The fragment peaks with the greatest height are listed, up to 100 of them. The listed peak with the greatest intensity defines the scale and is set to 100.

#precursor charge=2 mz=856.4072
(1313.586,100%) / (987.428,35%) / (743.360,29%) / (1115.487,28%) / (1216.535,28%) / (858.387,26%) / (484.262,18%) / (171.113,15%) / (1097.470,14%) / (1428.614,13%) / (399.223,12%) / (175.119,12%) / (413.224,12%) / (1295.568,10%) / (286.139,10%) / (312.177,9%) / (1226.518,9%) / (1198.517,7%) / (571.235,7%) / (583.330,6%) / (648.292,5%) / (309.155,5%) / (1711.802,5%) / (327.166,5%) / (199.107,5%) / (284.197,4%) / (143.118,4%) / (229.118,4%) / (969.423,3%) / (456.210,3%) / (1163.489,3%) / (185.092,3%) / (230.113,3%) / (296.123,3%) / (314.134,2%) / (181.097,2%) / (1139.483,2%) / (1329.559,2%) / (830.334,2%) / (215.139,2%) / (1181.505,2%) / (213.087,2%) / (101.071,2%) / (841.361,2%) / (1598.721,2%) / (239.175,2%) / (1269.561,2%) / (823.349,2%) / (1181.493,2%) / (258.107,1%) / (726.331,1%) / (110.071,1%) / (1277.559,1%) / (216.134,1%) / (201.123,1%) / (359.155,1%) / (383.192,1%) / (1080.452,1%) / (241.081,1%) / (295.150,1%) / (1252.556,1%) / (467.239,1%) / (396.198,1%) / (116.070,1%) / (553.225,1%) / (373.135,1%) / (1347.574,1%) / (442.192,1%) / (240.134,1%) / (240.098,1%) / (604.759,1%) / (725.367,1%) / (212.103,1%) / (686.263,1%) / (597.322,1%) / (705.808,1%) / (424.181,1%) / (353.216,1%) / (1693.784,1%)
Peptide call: LGLDPTQEDC(cam)VATHR (confidence 99%)
Elemental formula: C70H114N22O26S
Monoisotopic mass: 1710.7995 Da
Precursor error: +0.2 ppm
Cleavages seen: 14 of 14
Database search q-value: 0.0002
Stretches of unproven order: none
Annotation:
- Q immonium, 101.071
- H immonium, 110.071
- a(2), 143.118
- b(2), 171.113
- y(1), 175.119
- int. PT-H2O, 181.097
- int. DP-CO, 185.092
- int. PT, 199.107
- int. LD-CO, 201.123
- int. TQ-H2O, 212.103
- int. DP, 213.087
- int. LD, 229.118
- int. TQ, 230.113
- int. QE-H2O, 240.098
- int. QE, 258.107
- b(3), 284.197
- int. GLD, 286.139
- y(2)-NH3, 295.150
- int. DPT-H2O, 296.123
- int. PTQ-H2O, 309.155
- y(2), 312.177
- int. DPT, 314.134
- int. PTQ, 327.166
- int. TQE, 359.155
- int. QED, 373.135
- int. GLDP, 383.192
- y(3)-NH3, 396.198
- b(4), 399.223
- y(3), 413.224
- int. DPTQ, 442.192
- int. PTQE, 456.210
- y(4)-NH3, 467.239
- y(4), 484.262
- int. PTQED, 571.235
- y(5), 583.330
- b(6), 597.322
- y(11)-H2O^2, 648.292
- y(12)-H2O^2, 705.808
- y(6)-NH3, 726.331
- y(6), 743.360
- y(7)-NH3, 841.361
- y(7), 858.387
- y(8)-H2O, 969.423
- y(8), 987.428
- y(9)-H2O, 1097.470
- y(9), 1115.487
- y(10)-H2O, 1198.517
- y(10), 1216.535
- y(11)-H2O, 1295.568
- y(11), 1313.586
- y(12), 1428.614
- y(14), 1598.721
- precursor, 1711.802

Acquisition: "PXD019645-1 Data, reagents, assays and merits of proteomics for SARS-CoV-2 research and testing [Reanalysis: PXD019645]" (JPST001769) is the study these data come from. The peptides result from digestion with trypsin. Instrument for these spectra: Orbitrap Fusion Lumos.